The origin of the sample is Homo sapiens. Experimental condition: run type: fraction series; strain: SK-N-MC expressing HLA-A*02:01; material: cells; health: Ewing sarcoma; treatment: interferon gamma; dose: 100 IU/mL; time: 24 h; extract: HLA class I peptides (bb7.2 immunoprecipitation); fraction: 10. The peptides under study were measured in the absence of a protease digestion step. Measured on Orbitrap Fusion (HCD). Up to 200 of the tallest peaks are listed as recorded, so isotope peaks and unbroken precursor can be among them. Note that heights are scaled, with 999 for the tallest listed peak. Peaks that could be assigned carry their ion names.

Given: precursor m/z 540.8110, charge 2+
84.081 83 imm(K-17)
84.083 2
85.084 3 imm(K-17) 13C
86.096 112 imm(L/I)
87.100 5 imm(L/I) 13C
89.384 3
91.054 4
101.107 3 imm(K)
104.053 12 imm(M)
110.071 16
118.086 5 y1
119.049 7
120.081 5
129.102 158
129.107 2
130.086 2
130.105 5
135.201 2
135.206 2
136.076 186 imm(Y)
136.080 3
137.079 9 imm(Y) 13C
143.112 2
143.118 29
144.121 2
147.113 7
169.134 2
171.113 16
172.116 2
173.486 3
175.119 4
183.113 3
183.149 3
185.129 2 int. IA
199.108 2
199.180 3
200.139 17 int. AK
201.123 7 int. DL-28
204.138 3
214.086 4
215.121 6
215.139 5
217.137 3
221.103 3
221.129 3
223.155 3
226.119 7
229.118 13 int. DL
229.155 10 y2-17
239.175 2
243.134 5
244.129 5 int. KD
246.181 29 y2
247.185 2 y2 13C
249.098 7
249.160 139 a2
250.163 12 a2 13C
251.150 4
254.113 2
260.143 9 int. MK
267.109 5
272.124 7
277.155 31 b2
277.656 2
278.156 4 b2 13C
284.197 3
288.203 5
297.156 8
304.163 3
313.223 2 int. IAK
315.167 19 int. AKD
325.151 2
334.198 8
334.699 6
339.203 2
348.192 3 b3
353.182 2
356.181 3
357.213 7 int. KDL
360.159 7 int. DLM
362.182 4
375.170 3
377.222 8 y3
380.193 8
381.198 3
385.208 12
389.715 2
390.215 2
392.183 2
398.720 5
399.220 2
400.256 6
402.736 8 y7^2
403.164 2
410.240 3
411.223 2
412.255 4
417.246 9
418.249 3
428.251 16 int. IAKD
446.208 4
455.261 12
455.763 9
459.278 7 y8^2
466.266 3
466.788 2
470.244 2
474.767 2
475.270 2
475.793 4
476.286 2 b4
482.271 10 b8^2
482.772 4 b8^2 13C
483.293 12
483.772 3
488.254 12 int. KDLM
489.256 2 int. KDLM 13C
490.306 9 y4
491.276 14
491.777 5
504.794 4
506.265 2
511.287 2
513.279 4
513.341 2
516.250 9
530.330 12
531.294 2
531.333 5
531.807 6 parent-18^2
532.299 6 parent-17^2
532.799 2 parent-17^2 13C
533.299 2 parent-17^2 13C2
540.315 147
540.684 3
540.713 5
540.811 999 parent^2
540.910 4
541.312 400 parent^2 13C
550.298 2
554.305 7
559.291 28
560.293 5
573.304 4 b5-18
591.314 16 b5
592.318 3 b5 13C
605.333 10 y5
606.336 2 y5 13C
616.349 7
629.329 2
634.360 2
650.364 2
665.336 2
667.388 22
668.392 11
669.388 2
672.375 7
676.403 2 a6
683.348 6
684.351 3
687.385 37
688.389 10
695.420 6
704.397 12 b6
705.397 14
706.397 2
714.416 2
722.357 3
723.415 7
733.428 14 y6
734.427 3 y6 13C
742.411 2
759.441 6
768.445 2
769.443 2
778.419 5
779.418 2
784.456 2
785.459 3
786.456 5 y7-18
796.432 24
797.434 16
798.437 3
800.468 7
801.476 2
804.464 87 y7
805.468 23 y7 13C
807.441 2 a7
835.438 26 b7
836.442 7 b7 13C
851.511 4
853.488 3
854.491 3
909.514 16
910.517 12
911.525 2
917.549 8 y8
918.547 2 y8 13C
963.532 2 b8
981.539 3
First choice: YIAKDLMKV
Reliability: very high
Modified residues: none; Calculated monoisotopic mass: 1079.6049 Da; Mass error: +2.4 ppm; Share of listed intensity explained: 70%; Cleavages seen: 8 of 8; From protein: HEAT repeat-containing protein 1 (HEATR1, Q9H583)
Probably co-isolated: AVIEHLERL (2+), giving b2 171.11, b3 284.20, y2 288.20, y3 417.25, y4 530.33, b5 550.30, y5 667.39, y6 796.43, y7 909.51